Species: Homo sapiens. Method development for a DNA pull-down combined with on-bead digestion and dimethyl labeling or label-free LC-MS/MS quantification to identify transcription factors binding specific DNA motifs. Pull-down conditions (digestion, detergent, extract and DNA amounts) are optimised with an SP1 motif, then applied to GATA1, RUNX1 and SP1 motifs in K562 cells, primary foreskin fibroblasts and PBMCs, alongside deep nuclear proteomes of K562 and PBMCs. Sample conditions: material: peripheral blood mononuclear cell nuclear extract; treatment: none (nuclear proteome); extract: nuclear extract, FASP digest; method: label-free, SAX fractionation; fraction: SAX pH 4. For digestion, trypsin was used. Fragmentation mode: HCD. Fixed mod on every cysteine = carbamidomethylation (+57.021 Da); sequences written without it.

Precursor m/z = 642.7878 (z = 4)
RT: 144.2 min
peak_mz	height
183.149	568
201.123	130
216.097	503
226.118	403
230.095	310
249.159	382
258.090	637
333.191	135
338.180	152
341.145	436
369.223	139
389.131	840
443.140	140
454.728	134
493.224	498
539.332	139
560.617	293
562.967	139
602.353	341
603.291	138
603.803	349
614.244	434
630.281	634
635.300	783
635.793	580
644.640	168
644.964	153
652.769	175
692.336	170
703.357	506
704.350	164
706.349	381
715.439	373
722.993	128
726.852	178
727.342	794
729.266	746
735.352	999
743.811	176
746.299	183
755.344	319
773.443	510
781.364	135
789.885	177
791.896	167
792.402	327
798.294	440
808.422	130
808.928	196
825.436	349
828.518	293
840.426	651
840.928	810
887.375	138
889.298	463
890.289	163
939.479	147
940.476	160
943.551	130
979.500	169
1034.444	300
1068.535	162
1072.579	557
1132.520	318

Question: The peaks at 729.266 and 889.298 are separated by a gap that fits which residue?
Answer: The match is cysteine (C) with carbamidomethylation: gap 160.032, residue mass 160.031.

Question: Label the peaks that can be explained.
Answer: [(735.352, "y11²⁺"), (389.131, "b3"), (840.928, "y13²⁺ M+1"), (727.342, "y17³⁺"), (635.300, "y9²⁺"), (729.266, "b6"), (840.426, "y13²⁺"), (630.281, "y4"), (703.357, "y11-CH4SO²⁺"), (493.224, "y3"), (889.298, "b7"), (341.145, "int(PQD)"), (614.244, "b5"), (1132.520, "y8"), (560.617, "y13³⁺"), (808.928, "y13-CH4SO²⁺ M+1"), (726.852, "y11-NH3²⁺"), (791.896, "y12²⁺"), (1068.535, "y8-CH4SO"), (338.180, "int(SLH)"), (333.191, "y2"), (808.422, "y13-CH4SO²⁺")]

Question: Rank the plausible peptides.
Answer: MPCPQDCPISLHELM[Oxidation]IHCWK - 98%

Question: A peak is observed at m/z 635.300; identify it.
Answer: Assignment for m/z 635.300: y9²⁺, i.e. the last 9 residues (HELMIHCWK), charge 2+.

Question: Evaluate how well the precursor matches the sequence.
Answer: Referenced to the computed m/z of 642.7886, the error is -1.2 ppm.

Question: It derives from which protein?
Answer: Tyrosine-protein kinase Fyn (FYN, P06241), residues 485 to 504.

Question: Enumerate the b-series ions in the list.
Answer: b3, b5, b6 and b7.